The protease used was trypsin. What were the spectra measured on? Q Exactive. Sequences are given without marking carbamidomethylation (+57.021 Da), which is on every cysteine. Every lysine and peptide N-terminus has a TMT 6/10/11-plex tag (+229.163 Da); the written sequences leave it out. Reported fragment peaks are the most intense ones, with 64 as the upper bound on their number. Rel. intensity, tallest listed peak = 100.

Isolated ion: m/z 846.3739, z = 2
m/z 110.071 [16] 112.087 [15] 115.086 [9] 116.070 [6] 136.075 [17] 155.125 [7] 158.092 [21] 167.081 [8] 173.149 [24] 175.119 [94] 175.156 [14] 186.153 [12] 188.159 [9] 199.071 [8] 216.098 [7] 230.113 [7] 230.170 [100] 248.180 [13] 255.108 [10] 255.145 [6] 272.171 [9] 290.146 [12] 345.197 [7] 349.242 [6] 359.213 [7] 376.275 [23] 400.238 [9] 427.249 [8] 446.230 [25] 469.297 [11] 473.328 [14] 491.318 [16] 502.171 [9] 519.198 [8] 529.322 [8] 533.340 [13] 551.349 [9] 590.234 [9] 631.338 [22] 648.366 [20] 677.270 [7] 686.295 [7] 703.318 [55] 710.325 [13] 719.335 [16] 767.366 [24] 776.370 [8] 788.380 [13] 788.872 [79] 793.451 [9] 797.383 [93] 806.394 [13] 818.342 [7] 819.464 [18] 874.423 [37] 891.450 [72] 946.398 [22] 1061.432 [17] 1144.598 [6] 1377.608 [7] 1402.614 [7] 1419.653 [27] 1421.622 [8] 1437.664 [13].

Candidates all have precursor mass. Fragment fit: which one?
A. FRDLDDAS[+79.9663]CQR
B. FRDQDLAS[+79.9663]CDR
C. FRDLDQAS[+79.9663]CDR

Option B. In terms of matched b and y ions, the counts are 3 for A, 7 for B and 5 for C.

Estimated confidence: 0.99
Matched peaks: whole tag = 230.170 | y1+ = 175.119 | parent-H3PO4++ = 797.383 | b5+ = 891.450 | y6-H3PO4+ = 703.318 | b5-NH3+ = 874.423 | b10-H3PO4+ = 1419.653 | b5++ = 446.230 | y8-H3PO4+ = 946.398 | b3-NH3+ = 631.338 | y1-NH3+ = 158.092 | b3+ = 648.366 | y9-H3PO4+ = 1061.432 | imm. R-NH3 = 112.087 | b2+ = 533.340 | b10-H3PO4++ = 710.325 | y2+ = 290.146 | y5-H3PO4+ = 590.234 | y4-H3PO4+ = 519.198 | y7-H3PO4+ = 818.342 | b9+ = 1402.614 | b8-H3PO4+ = 1144.598 | a1+ = 349.242